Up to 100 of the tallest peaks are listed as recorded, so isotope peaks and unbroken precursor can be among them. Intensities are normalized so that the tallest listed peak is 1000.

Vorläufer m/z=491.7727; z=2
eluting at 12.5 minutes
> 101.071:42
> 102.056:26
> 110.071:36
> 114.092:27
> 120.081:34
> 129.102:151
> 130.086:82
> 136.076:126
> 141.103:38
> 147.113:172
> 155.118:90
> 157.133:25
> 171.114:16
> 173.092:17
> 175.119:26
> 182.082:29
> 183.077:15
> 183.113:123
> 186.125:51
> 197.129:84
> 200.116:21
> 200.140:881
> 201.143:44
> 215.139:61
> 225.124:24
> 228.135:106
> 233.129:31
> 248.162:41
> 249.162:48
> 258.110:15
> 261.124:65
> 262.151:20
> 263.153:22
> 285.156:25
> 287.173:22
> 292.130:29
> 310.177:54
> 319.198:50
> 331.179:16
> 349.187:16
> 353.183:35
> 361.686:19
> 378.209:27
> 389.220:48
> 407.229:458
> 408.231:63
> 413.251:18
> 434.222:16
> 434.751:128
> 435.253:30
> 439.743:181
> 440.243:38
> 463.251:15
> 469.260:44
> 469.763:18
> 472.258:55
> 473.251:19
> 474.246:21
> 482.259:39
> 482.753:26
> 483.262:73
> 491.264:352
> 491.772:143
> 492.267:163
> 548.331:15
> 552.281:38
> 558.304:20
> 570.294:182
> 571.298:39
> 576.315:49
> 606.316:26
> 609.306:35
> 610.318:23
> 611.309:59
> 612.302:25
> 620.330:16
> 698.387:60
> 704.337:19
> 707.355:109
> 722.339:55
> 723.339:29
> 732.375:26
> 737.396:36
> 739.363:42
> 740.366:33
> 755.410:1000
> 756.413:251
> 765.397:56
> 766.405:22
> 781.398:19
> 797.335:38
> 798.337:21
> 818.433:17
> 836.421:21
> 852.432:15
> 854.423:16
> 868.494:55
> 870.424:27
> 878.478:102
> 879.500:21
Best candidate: NIGKYPYK (secure)
Modified residues: none | Explained intensity: 60% | Cleavages seen: 7 of 7 | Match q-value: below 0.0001 | From protein: Peptidase M1 membrane alanine aminopeptidase (Celly_1304, F0RH91) | Position in protein: 318-325 | Organism: Cellulophaga lytica | Neutral mass: 981.531 Da | Stretches of unproven order: none
Matched peaks:
y1 147.113
y2 310.177
y3 407.229
y4 570.294
y5 698.387
y6 755.410
y6++ 378.209
y7 868.494
y7++ 434.751
b2 228.135
b3 285.156
b4 413.251
b5 576.315
y1-H2O 129.102
y1-NH3 130.086
y3-H2O 389.220
y4-H2O 552.281
b5-H2O 558.304
a2 200.140
prec-NH3++ 483.262
prec++ 491.772
internal IG 171.114
internal GK 186.125
internal YP-CO 233.129
internal YP 261.124
internal GKY 349.187
imm(Y) 136.076
a2 M+1 201.143
y3 M+1 408.231
y7++ M+1 435.253
y4 M+1 571.298
y6 M+1 756.413

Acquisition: Species listed for the study: Cellulophaga lytica and Pseudosulfitobacter pseudonitzschiae. Conditions of this sample: material: cells from agar colonies; medium: RMAR agar (1.2% agar). Proteolysis was carried out with trypsin. Fragmentation was carried out by HCD, with Orbitrap Exploris 480 as the instrument.